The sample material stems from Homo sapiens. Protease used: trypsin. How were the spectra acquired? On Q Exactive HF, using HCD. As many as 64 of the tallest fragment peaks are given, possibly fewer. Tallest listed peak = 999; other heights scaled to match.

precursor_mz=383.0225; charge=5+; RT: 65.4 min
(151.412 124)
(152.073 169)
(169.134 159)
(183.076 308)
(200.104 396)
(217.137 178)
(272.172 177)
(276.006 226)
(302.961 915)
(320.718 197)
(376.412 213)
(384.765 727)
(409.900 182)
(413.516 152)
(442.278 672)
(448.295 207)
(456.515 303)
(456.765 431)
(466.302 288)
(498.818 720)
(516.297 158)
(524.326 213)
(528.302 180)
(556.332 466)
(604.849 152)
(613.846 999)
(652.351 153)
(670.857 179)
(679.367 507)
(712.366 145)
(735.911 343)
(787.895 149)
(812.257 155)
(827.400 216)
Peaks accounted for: 272.172 (y(2) +PR) | 320.718 (y(5)++ +VLR) | 384.765 (y(6)++ +K) | 442.278 (y(7)++ +D) | 498.818 (y(8)++ +L) | 556.332 (y(9)++ +D) | 613.846 (y(10)++ +D) | 679.367 (y(11)++ +M) | 735.911 (y(12)++ +L) | 200.104 (b(2) +AQ) | 524.326 (y(4)-NH3) | 604.849 (y(10)-H2O++) | 670.857 (y(11)-NH3++) | 183.076 (b(2)-NH3)
Candidate sequences:
#1 AQLKLMDDLDKVLRPR | 0.99
Molecular formula: C83H147N25O24S
Mass error: -0.5 ppm
Share of listed intensity explained: 56%
Backbone bonds with an ion: 10 of 15
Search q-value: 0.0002
Protein's organism: Homo sapiens
Measured neutral mass: 1910.076 Da
Order not shown by the fragments: A1-Q2, L3-K4, V12-R14, P15-R16